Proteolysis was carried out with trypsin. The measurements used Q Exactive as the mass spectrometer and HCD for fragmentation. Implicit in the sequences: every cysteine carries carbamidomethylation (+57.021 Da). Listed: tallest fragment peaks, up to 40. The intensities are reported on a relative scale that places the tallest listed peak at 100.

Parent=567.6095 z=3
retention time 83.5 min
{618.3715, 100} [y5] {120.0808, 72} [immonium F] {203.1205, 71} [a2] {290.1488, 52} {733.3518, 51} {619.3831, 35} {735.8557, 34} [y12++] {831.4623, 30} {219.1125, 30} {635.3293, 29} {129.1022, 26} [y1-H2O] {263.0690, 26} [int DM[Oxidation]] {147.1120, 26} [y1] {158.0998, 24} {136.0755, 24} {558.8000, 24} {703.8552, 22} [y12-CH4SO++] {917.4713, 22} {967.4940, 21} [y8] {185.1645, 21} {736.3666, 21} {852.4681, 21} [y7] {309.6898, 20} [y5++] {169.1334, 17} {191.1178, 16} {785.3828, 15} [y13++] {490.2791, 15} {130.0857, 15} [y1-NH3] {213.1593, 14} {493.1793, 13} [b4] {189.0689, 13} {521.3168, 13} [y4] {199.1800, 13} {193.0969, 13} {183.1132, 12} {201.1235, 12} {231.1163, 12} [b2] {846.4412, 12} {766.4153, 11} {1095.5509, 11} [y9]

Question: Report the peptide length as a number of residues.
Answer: A total of 14 residues.

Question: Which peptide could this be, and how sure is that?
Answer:
  MVDM[Oxidation]LQDSFPARFK 0.99

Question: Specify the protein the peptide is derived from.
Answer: Retinaldehyde-binding protein 1 (Rlbp1, Q9Z275), residues 223 to 236.

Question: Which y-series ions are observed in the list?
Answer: y1, y4, y5, y7, y8, y9, y12 and y13.

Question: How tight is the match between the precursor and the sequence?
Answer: Against the calculated m/z of 567.6093, the error is +0.3 ppm.